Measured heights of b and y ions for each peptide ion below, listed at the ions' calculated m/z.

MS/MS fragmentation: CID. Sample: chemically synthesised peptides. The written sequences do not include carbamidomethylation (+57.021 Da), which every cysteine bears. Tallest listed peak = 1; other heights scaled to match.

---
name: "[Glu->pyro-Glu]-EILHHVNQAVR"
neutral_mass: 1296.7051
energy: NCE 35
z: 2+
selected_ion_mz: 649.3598
mz: [823.453,686.394,587.326,480.760,475.266,612.325,711.394,412.230,1123.601,537.302,477.251,825.437,473.283,960.512,345.224,512.770,953.495,1024.532,274.187,356.200,562.304,593.844,413.222]
relInt: [1.000,0.580,0.450,0.420,0.370,0.290,0.210,0.140,0.100,0.090,0.070,0.070,0.060,0.060,0.050,0.050,0.050,0.050,0.030,0.030,0.030,0.030,0.020]
assignment: ["y7","y6","y5","y8^2","b4","b5","b6","y7^2","b10","y9^2","b8^2","b7","y4","y8","y3","b9^2","b8","b9","y2","b6^2","b10^2","y10^2","b7^2"]

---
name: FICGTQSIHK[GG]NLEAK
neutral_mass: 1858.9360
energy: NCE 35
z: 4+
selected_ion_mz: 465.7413
mz: [533.804,577.320,261.160,571.951,522.750,691.873,218.150,427.902,480.592,641.349,421.190,548.272,408.732,477.262,385.216,579.260,720.384,429.549,460.277,505.258,574.320]
relInt: [1.000,0.250,0.080,0.070,0.060,0.060,0.050,0.050,0.050,0.050,0.040,0.040,0.030,0.030,0.020,0.020,0.020,0.010,0.010,0.010,0.010]
assignment: ["y8^2","y9^2","b2","b14^3","b9^2","y11^2","y2","y10^3","y12^3","y10^2","b3","b13^3","y6^2","y7^2","y9^3","b5","y12^2","b10^3","y4","b12^3","y5"]

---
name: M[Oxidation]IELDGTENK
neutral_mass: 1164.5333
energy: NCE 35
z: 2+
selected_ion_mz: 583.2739
mz: [905.421,776.349,390.169,663.294,548.267,261.127,503.253,618.280,675.302,491.246,1019.435,1018.505,509.756]
relInt: [1.000,0.580,0.530,0.510,0.400,0.340,0.200,0.200,0.100,0.090,0.070,0.060,0.020]
assignment: ["y8","b7","b3","y6","y5","b2","b4","b5","b6","y4","b9","y9","y9^2"]

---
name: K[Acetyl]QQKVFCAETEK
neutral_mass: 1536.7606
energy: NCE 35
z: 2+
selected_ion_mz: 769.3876
mz: [884.382,983.450,654.393,737.313,1239.604,1111.545,1161.572,299.171,377.203,801.462,427.230,577.283,555.325,1391.662,961.492,1032.530,1262.620,506.246,581.290,631.814,620.306,276.155,556.276,684.335,696.335,481.250,516.768,369.160,442.695,1367.662]
relInt: [1.000,0.670,0.490,0.420,0.410,0.390,0.330,0.300,0.270,0.220,0.210,0.190,0.160,0.160,0.140,0.140,0.130,0.120,0.090,0.090,0.060,0.050,0.050,0.040,0.040,0.020,0.020,0.010,0.010,0.010]
assignment: ["y7","y8","b5","y6","y10","y9","b9","b2","y3","b6","b3","y5","b4","b11","b7","b8","b10","y4","b9^2","b10^2","y10^2","y2","y9^2","y11^2","b11^2","b7^2","b8^2","y6^2","y7^2","y11"]

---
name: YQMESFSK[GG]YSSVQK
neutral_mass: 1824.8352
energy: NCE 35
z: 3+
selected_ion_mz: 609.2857
mz: [767.864,292.129,711.367,548.304,702.344,520.772,477.256,637.822,831.893,275.171,461.272,552.212,840.372,374.240,423.170,594.306,639.244,639.777,786.313,356.187,558.245,683.293,873.345,953.505,1040.537]
relInt: [1.000,0.130,0.130,0.110,0.090,0.070,0.060,0.060,0.060,0.050,0.050,0.050,0.030,0.020,0.020,0.020,0.020,0.020,0.020,0.010,0.010,0.010,0.010,0.010,0.010]
assignment: ["y12^2","b2","y6","y5","y11^2","y8^2","y7^2","y10^2","y13^2","y2","y4","b4","b13^2","y3","b3","y9^2","b5","b9^2","b6","y6^2","b8^2","b10^2","b7","y7","y8"]